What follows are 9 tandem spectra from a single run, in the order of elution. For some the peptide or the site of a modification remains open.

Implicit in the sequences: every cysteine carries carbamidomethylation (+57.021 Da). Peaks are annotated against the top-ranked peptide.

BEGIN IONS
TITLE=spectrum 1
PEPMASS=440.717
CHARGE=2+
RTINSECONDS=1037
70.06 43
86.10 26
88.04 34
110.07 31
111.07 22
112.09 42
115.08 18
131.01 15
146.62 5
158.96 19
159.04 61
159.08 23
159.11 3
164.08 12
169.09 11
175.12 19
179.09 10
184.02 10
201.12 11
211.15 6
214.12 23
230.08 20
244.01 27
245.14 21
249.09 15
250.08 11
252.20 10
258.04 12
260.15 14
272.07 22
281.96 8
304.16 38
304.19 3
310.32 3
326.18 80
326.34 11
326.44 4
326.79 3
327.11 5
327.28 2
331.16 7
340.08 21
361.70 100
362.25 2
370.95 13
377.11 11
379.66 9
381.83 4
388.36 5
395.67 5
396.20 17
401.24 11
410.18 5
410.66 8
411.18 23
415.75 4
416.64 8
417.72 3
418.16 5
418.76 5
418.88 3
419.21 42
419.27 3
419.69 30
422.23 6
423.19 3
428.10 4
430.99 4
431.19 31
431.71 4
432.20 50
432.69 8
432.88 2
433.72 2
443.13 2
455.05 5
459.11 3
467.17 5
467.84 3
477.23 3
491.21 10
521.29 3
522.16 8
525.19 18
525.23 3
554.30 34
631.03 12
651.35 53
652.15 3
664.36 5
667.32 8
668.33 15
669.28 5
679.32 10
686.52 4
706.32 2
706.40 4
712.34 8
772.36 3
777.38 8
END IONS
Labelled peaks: y1 at 175.12 | y2 at 304.16 | y4 at 554.30 | y5 at 651.35 | y5²⁺ at 326.18 | y6²⁺ at 361.70 | b1 at 159.04 | b2 at 230.08 | b6 at 706.32 | precursor-H2O²⁺ at 431.71 | precursor-NH3²⁺ at 432.20 | imm. P at 70.06 | imm. L/I at 86.10 | imm. D at 88.04 | imm. H at 110.07 | imm. R-NH3 at 112.09
Peptide: (carb)-DAPLHER
Conf.: 0.85
Alternative assignments: another sequence or form 0.15
PTMs: carbamylation on the N-terminus
Protein match: Large ribosomal subunit protein uL24 (rpl24P, I3R7P8)
Protein's organism: Haloferax mediterranei
Order not fixed by the main ion series: L4-H5

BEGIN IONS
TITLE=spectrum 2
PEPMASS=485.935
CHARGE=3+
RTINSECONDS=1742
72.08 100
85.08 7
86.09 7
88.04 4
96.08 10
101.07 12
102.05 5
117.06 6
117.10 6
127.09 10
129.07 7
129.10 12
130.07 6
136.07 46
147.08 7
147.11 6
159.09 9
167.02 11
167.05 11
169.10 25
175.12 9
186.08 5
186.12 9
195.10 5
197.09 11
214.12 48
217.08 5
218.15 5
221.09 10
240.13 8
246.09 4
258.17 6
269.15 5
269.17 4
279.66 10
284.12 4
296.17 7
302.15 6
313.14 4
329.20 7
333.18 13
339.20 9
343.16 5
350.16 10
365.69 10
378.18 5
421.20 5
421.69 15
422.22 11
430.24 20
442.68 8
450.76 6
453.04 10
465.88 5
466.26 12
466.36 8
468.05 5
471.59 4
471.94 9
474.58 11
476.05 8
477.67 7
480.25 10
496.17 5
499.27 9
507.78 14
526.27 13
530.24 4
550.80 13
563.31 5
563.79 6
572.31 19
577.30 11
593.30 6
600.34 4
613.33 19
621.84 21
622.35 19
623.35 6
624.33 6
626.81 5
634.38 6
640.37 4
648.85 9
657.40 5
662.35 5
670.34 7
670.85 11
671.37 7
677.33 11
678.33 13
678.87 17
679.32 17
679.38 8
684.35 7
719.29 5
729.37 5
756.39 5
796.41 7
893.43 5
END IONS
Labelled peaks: y1 at 175.12 | y4 at 430.24 | y6 at 657.40 | y6²⁺ at 329.20 | y9²⁺ at 507.78 | y10²⁺ at 572.31 | y11²⁺ at 621.84 | y12²⁺ at 678.87 | b2 at 214.12 | b5 at 613.33 | y6-NH3 at 640.37 | y9-NH3²⁺ at 499.27 | y10-H2O²⁺ at 563.31 | y10-NH3²⁺ at 563.79 | y12-NH3²⁺ at 670.34 | b2-NH3 at 197.09 | a2 at 186.12 | int(NVE) at 343.16 | imm. V at 72.08 | imm. D at 88.04 | imm. E at 102.05
Peptide: VNVEK(carb)ADVKPASR
Conf.: 0.75
Alternative assignments: VNVEKADVK(carb)PASR 0.15
Protein match: AAA family ATPase (spoVK, I3R831)
Protein's organism: Haloferax mediterranei

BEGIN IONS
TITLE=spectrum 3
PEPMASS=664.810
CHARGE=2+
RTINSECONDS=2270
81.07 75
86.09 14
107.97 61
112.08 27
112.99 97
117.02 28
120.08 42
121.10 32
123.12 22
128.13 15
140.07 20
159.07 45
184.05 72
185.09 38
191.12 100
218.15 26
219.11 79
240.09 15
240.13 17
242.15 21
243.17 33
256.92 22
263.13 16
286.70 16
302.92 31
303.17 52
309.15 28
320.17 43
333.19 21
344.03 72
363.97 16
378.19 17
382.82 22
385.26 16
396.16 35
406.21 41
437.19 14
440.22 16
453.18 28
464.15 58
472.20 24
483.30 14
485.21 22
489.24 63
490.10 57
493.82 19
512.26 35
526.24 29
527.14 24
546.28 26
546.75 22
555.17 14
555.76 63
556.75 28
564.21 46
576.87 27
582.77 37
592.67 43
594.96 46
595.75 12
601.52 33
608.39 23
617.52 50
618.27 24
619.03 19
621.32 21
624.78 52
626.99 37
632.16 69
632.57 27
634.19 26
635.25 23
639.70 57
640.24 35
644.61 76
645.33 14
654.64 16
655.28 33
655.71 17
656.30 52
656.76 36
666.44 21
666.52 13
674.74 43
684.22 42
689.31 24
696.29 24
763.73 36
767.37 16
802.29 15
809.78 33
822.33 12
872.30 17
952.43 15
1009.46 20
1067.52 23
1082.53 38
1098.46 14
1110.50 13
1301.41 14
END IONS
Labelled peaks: y2 at 218.15 | y5 at 546.28 | y9 at 952.43 | y10 at 1009.46 | y11 at 1110.50 | y11²⁺ at 555.76 | b2 at 219.11 | b3 at 320.17 | b7 at 696.29 | y11-H2O²⁺ at 546.75 | y12-NH3²⁺ at 582.77 | a2 at 191.12 | precursor-NH3²⁺ at 656.30 | imm. F at 120.08
Peptide: FATGGFDSEQAAK
Conf.: 0.35
Alternative assignments: another sequence or form 0.65

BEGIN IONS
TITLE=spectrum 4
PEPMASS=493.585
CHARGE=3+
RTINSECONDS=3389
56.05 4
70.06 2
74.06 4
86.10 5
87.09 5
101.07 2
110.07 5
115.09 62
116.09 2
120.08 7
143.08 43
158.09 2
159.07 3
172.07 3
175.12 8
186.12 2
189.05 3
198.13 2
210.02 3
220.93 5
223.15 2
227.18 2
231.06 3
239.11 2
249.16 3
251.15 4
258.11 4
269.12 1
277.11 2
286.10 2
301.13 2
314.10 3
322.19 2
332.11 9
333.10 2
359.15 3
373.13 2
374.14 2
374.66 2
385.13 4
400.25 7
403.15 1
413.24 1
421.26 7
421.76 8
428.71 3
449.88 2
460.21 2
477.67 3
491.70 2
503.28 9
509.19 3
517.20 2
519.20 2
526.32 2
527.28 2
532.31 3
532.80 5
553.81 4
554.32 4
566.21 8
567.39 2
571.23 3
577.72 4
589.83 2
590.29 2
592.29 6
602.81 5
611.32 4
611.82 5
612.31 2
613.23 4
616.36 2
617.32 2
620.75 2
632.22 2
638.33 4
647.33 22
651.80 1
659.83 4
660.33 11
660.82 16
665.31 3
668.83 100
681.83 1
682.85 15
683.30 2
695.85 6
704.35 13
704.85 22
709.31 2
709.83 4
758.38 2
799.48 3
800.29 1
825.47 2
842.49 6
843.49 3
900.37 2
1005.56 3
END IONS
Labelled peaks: y1 at 175.12 | y2 at 322.19 | y3 at 421.26 | y6 at 842.49 | y6²⁺ at 421.76 | y7 at 1005.56 | y7²⁺ at 503.28 | y8²⁺ at 553.81 | y9²⁺ at 611.32 | y10²⁺ at 668.83 | y11²⁺ at 704.35 | b2 at 143.08 | b3 at 258.11 | b4 at 373.13 | y6-NH3 at 825.47 | y6-NH3²⁺ at 413.24 | y9-NH3²⁺ at 602.81 | y10-H2O²⁺ at 659.83 | y10-NH3²⁺ at 660.33 | y11-NH3²⁺ at 695.85 | a2 at 115.09 | int(HL-CO) at 223.15 | int(DD) at 231.06 | int(HL) at 251.15 | int(DDT-H2O) at 314.10 | int(DDT) at 332.11 | int(ADDT) at 403.15 | int(DTYH) at 517.20 | imm. T at 74.06 | imm. L/I at 86.10 | imm. H at 110.07 | imm. F at 120.08 | y9²⁺ M+1 at 611.82 | y10-NH3²⁺ M+1 at 660.82 | y11²⁺ M+1 at 704.85
Peptide: AADDTYHLK(carb)VFR
Conf.: 0.80
Alternative assignments: another sequence or form 0.20

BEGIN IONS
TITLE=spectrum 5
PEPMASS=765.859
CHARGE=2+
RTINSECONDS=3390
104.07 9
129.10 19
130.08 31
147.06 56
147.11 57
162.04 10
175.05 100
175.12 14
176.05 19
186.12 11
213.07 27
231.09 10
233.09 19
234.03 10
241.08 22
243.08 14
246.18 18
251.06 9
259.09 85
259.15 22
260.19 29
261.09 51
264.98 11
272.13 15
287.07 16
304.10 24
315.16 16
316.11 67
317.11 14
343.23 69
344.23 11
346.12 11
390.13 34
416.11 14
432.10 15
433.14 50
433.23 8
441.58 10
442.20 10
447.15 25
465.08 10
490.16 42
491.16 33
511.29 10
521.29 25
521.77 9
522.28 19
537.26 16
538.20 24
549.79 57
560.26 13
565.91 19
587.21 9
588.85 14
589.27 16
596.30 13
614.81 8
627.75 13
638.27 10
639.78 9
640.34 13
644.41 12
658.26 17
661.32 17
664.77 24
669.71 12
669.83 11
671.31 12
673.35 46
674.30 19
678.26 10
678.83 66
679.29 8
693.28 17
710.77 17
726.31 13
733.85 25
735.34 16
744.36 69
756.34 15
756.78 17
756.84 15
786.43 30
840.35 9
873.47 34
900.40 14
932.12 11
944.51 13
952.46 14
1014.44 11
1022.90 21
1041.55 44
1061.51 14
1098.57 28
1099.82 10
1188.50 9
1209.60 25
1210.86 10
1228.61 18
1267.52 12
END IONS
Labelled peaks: y1 at 147.11 | y3 at 343.23 | y7 at 673.35 | y8 at 786.43 | y9 at 873.47 | y10 at 944.51 | y11 at 1041.55 | y11²⁺ at 521.29 | y12 at 1098.57 | y12²⁺ at 549.79 | y14²⁺ at 678.83 | b1 at 175.05 | b2 at 304.10 | b3 at 433.14 | b4 at 490.16 | b5 at 587.21 | b12 at 1188.50 | y1-NH3 at 130.08 | y13-H2O at 1209.60 | y14-H2O²⁺ at 669.83 | b8-H2O at 840.35 | b13-H2O at 1267.52 | a1 at 147.06 | precursor-H2O²⁺ at 756.84
Peptide: (carb)-MEEGPASLDSGAPVK
Conf.: 0.90
PTMs: carbamylation on the N-terminus
Protein match: Halocyanin (petE, I3R2S6)
Protein's organism: Haloferax mediterranei
Order not fixed by the main ion series: D9-A12, P13-V14

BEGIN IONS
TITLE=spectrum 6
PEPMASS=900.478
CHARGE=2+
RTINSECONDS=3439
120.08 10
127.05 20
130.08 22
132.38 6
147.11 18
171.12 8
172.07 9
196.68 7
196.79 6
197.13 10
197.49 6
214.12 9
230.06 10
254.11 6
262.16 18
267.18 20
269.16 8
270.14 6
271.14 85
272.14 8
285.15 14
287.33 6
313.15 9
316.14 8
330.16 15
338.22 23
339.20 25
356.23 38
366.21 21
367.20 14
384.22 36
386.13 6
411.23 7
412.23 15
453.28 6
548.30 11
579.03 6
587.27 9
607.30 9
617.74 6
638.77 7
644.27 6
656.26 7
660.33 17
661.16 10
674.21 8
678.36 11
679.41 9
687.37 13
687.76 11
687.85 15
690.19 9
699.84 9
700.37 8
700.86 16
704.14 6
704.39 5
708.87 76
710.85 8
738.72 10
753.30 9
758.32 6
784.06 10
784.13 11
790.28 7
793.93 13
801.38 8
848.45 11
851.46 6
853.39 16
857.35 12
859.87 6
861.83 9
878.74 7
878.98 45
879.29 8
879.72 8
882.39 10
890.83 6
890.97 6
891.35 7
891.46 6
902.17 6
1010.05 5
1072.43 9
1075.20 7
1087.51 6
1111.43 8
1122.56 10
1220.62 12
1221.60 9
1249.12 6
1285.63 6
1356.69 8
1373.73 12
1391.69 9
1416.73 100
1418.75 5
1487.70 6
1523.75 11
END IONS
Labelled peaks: y1 at 147.11 | y5 at 548.30 | y7 at 848.45 | y11 at 1220.62 | y12²⁺ at 660.33 | y13 at 1416.73 | y13²⁺ at 708.87 | y15²⁺ at 793.93 | b2 at 214.12 | b3 at 271.14 | b4 at 384.22 | b7 at 679.41 | b9 at 851.46 | y1-NH3 at 130.08 | y3-H2O at 356.23 | y13-NH3²⁺ at 700.37 | b4-H2O at 366.21 | b4-NH3 at 367.20 | int(NGI) at 285.15
Peptide: VNGIPVVDGTK(carb)ESSLNK
Conf.: 0.85
Alternative assignments: another sequence or form 0.15
PTMs: carbamylation on K11
Protein match: Nitrous-oxide reductase (nosZ, I3R9L6)
Protein's organism: Haloferax mediterranei
Order not fixed by the main ion series: V1-N2, D8-G9, K11-E12, S13-N16

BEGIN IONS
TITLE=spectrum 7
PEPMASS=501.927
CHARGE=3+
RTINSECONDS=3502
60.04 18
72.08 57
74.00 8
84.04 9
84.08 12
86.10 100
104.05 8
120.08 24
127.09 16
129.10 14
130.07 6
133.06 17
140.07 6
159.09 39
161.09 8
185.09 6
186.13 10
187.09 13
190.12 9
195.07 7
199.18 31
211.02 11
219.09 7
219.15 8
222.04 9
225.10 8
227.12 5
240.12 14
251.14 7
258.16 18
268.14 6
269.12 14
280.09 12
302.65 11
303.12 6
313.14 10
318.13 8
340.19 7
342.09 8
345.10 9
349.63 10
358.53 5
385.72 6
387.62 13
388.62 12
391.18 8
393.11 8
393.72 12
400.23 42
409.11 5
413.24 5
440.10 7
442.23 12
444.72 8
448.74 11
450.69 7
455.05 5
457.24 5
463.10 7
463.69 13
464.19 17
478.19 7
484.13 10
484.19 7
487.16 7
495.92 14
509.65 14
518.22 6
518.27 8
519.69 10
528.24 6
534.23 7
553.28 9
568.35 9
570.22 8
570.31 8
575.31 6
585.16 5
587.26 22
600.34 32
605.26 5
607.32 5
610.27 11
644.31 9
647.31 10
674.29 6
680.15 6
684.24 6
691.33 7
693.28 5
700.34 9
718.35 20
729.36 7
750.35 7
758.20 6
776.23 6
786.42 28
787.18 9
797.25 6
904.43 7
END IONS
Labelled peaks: y3 at 400.23 | y4²⁺ at 251.14 | y5 at 600.34 | y6 at 786.42 | y6²⁺ at 393.72 | b5 at 605.26 | b6 at 718.35 | b7 at 904.43 | b5-H2O at 587.26 | b6-H2O at 700.34 | precursor-H2O³⁺ at 495.92 | imm. S at 60.04 | imm. V at 72.08 | imm. Q-NH3 at 84.04 | imm. K-NH3 at 84.08 | imm. L/I at 86.10 | imm. M at 104.05 | imm. W at 159.09
Peptide: (carb)-MKTNSLWVTPQR
Conf.: 0.15
Alternative assignments: MK(carb)TNSLWVTPQR 0.15; another sequence or form 0.70

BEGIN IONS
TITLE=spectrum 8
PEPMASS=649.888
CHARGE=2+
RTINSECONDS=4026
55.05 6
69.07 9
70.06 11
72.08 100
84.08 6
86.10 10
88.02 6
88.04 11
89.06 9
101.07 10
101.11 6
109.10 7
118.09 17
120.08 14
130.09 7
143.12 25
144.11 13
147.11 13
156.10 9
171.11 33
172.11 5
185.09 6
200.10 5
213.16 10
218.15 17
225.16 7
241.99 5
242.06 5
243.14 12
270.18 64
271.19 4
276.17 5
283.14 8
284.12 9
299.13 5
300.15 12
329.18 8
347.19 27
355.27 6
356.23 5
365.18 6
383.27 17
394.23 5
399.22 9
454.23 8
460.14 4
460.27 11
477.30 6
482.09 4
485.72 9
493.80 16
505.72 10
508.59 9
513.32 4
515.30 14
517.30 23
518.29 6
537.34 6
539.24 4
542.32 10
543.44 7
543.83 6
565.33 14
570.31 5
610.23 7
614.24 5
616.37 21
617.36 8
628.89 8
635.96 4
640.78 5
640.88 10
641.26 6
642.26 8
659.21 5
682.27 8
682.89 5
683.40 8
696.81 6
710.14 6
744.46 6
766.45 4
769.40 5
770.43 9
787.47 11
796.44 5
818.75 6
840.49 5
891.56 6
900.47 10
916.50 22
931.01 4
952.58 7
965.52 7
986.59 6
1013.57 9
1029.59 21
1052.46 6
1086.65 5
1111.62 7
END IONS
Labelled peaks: y1 at 147.11 | y2 at 218.15 | y3 at 347.19 | y4 at 460.27 | y5 at 517.30 | y6 at 616.37 | y7 at 787.47 | y7²⁺ at 394.23 | y8 at 916.50 | y9 at 1029.59 | y9²⁺ at 515.30 | b2 at 171.11 | b3 at 270.18 | b4 at 383.27 | b6 at 683.40 | b9 at 952.58 | y1-NH3 at 130.09 | y3-H2O at 329.18 | y7-NH3 at 770.43 | y10-NH3 at 1111.62 | a2 at 143.12 | a4 at 355.27 | precursor-H2O²⁺ at 640.88 | int(IV) at 213.16 | int(GIE) at 300.15 | int(VGIE) at 399.22 | imm. V at 72.08 | imm. K-NH3 at 84.08 | imm. L/I at 86.10 | imm. K at 101.11
Peptide: GIVLEK(carb)VGIEAK
Conf.: 0.90
PTMs: carbamylation on K6
Protein match: Small ribosomal subunit protein uS12 (rps12, I3R1G7)
Protein's organism: Haloferax mediterranei
Order not fixed by the main ion series: G1-I2

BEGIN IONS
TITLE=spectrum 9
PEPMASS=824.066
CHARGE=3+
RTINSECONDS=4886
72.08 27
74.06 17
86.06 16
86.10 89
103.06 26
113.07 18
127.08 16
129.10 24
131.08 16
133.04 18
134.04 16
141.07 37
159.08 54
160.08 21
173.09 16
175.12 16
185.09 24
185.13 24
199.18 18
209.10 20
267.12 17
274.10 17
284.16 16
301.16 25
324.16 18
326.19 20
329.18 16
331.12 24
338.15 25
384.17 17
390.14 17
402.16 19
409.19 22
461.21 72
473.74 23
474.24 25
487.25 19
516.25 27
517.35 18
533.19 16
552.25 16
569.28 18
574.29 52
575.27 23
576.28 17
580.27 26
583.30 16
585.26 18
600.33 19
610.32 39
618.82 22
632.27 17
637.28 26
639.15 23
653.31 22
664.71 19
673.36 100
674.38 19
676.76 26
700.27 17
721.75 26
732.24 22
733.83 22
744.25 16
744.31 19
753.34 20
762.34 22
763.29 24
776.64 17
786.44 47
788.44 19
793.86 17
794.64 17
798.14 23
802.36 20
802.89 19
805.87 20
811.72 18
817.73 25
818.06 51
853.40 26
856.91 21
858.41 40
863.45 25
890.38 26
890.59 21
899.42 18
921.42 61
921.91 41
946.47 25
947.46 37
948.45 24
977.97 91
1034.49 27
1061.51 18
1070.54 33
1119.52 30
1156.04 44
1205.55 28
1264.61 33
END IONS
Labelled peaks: y1 at 175.12 | y4 at 461.21 | y5 at 574.29 | y6 at 673.36 | y7 at 786.44 | y8 at 946.47 | y8²⁺ at 473.74 | y9 at 1061.51 | y11 at 1205.55 | y16²⁺ at 856.91 | y17²⁺ at 921.42 | y18²⁺ at 977.97 | y22²⁺ at 1156.04 | b2 at 159.08 | b4 at 331.12 | b5 at 402.16 | b13 at 1264.61 | b16²⁺ at 762.34 | b19²⁺ at 948.45 | b2-H2O at 141.07 | b7-H2O at 610.32 | b16-H2O²⁺ at 753.34 | a2 at 131.08 | precursor-H2O³⁺ at 817.73 | precursor-NH3³⁺ at 818.06 | int(AL) at 185.13 | int(TGD) at 274.10 | imm. V at 72.08 | imm. T at 74.06 | imm. L/I at 86.10 | imm. C(cam) at 133.04 | y8²⁺ M+1 at 474.24 | y8 M+1 at 947.46
Peptide: GTGDALLEAEHAVSGDCIVINGDR selected as M+1
Conf.: 0.99
PTMs: only the fixed ones
Order not fixed by the main ion series: G1-T2, G3-D4, A9-V13, S14-G15, N21-D23

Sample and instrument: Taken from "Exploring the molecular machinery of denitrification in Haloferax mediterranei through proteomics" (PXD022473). Sample: Haloferax mediterranei ATCC 33500. Conditions of this sample: strain: R-4 (ATCC 33500); material: membrane fraction (detergent micelles); genotype: wild type; treatment: anaerobic with 50 mM nitrate (denitrifying); time: 6 days anaerobic incubation; medium: 20% salt water with 0.5% yeast extract; extract: Triton X-100 solubilised membrane proteins; method: reversed-phase peptide LC, positive ESI QTOF, Auto MS/MS. Digest: trypsin. Fragmentation = CID.